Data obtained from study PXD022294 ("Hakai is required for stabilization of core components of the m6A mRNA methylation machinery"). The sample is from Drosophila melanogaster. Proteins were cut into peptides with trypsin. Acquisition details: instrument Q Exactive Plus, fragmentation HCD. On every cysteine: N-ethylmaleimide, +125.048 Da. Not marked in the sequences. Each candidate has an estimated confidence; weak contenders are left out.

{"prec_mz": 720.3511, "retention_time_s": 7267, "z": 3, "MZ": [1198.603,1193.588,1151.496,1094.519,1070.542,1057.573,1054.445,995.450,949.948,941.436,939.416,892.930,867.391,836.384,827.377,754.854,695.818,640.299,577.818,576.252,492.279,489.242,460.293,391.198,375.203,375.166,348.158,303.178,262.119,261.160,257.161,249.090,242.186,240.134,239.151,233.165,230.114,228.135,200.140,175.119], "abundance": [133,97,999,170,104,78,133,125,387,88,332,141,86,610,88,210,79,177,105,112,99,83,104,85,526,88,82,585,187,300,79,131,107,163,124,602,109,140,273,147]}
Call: LFNIYTQKPN[+0.9840]GTYEADQR
Match probability: 99%
Alternatives: -
PTMs: deamidation on N10
Elemental formula: C96H143N25O32
Theoretical neutral mass: 2158.0331 Da
Mass error: -0.8 ppm
Explained intensity: 77%
Ion assignments:
m/z 175.119: y1
m/z 303.178: y2
m/z 489.242: y4
m/z 939.416: y8
m/z 1054.445: y9
m/z 1151.496: y10
m/z 576.252: y10^2+
m/z 640.299: y11^2+
m/z 754.854: y13^2+
m/z 836.384: y14^2+
m/z 892.930: y15^2+
m/z 949.948: y16^2+
m/z 261.160: b2
m/z 375.203: b3
m/z 695.818: y12-17^2+
m/z 941.436: y16-17^2+
m/z 233.165: a2
m/z 200.140: int(NI-28)
m/z 228.135: int(NI)
m/z 230.114: int(TQ)
m/z 257.161: int(QK)
m/z 262.119: int(FN)
m/z 391.198: int(NIY)